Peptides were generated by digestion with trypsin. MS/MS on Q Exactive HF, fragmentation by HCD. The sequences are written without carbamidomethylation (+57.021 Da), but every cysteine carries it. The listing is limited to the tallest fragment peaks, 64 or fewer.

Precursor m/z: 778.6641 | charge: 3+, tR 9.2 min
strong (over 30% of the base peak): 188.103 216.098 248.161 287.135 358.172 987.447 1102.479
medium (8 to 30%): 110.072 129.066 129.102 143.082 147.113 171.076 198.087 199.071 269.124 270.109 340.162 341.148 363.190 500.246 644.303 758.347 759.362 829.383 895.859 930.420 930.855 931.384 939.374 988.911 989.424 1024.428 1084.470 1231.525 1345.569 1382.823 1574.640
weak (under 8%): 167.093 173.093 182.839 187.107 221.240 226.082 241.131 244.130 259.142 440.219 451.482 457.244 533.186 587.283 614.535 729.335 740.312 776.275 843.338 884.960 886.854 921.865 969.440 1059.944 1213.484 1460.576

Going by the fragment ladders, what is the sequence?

The neutral mass of the precursor (m/z 778.6641, 3+) is 2332.970 Da.

y ions: C-terminus first, starting mass water plus a proton (19.018):
y1 147.113: +128.095 = K
y2 248.161: +101.048 = T
y3 363.190: +115.029 = D
y4 500.246: +137.056 = H
y5 587.283: +87.037 = S
y6 644.303: +57.020 = G
y7 758.347: +114.044 = N
y8 829.383: +71.036 = A
y9 930.420: +101.037 = T
y10 987.447: +57.027 = G
y11 1102.479: +115.032 = possibly D
y12 1231.525: +129.046 = E
y13 1345.569: +114.044 = N
y15 1574.640: +229.071 = a mass that would fit D + N
What is left from the last y ion to MH+: 759.34 = an open gap

From the N-terminus, the b series, with one proton (1.007) as its origin:
b2 216.098: +215.091 = a mass that would fit N + T, or Q + S
b3 287.135: +71.037 = A
b4 358.172: +71.037 = A
b5 457.244: +99.072 = V
b ion 989.424: +532.180 = an open gap

From b 457.244, y 1574.640 and the neutral mass: 303.10 = an open gap

So far the sequence reads [215.091]AAV[303.10][229.071]NE[115.032]GTANGSHDTK, with masses in place of the unread parts.

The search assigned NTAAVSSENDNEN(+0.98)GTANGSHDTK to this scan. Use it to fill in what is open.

The gap of 215.091 is NT, calculated 215.091.
The gap of 303.10 is SSE, calculated 303.107.
The gap of 229.071 is ND, calculated 229.070.
The gap of 115.032 is N(+0.98), calculated 115.027.
Whole peptide: calculated 2332.964 Da, measured 2332.970.

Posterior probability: 99%
What each peak is:
ion	m/z
Imm-H	110.072
y1-H2O	129.102
int AA	143.082
y1	147.113
y3-H2O^2+	173.093
int VS	187.107
a2	188.103
b2-H2O	198.087
b2-NH3	199.071
b2	216.098
int TAA	244.130
y2	248.161
a3	259.142
b3-H2O	269.124
b3-NH3	270.109
b3	287.135
b4-H2O	340.162
b4-NH3	341.148
b4	358.172
y3	363.190
b5-NH3	440.219
b5	457.244
y4	500.246
y5	587.283
y6	644.303
y7	758.347
y8	829.383
y16-H2O^2+	843.338
y17-H2O^2+	886.854
y17^2+	895.859
y9	930.420
y18-NH3^2+	930.855
y18^2+	939.374
y10-H2O	969.440
y10	987.447
y19^2+	988.911
b10	989.424
y20^2+	1024.428
y21^2+	1059.944
y11-H2O	1084.470
y11	1102.479
y12	1231.525
y13	1345.569
y14	1460.576
y15	1574.640